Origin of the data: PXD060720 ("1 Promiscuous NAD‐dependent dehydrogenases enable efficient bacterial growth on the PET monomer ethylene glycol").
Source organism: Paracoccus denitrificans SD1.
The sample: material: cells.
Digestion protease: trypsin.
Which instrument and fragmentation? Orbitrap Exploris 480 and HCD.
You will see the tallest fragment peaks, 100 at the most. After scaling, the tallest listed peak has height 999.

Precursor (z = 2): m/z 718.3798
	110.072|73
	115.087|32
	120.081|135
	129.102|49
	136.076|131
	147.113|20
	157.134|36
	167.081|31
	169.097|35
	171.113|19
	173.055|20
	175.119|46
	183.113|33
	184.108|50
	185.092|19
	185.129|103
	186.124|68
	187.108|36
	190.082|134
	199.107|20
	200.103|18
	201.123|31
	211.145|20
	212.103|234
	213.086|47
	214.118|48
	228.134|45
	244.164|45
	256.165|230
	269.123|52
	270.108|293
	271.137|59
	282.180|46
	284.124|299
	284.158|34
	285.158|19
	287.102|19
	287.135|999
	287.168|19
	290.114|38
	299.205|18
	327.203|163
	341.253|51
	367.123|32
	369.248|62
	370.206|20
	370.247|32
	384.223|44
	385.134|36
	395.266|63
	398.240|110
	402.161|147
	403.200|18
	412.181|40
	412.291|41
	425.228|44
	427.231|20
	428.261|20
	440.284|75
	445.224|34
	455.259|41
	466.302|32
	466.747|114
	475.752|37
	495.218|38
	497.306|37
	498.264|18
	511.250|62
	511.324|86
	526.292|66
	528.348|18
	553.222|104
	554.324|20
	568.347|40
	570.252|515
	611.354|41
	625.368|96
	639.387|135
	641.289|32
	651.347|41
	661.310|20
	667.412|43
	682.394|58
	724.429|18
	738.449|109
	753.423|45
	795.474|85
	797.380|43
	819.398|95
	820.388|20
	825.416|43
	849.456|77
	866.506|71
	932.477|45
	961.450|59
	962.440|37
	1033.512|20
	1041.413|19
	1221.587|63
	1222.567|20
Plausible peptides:
  LAALAAQVGAPADPNG 99%
Mods: none
Theoretical neutral mass: 1434.7467 Da
Precursor mass error: -1.1 ppm
Explained intensity: 61%
Cleavages seen: 12 of 15
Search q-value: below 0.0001
Neutral mass: 1434.745 Da
Order not fixed by the main ion series: L1-A2, P11-A12, N15-G16
Peak labels:
157.134 a_2+
169.097 internal AP
173.055 y_2-NH3+
184.108 internal PN-CO
185.092 internal DP-CO
185.129 b_2+
190.082 y_2+
200.103 internal AQ
212.103 internal PN
213.086 internal DP
228.134 internal QV
256.165 b_3+
269.123 y_3-H2O+
270.108 y_3-NH3+
284.124 internal PAD
285.158 internal QVG
287.135 y_3+
327.203 internal AALA
341.253 a_4+
369.248 b_4+
370.206 internal AAQV
384.223 internal LAAQ
385.134 y_4-NH3+
402.161 y_4+
412.291 a_5+
440.284 b_5+
495.218 internal PADPN
511.324 b_6+
553.222 y_6-NH3+
570.252 y_6+
639.387 b_7+
641.289 y_7+
738.449 b_8+
795.474 b_9+
797.380 y_9+
866.506 b_10+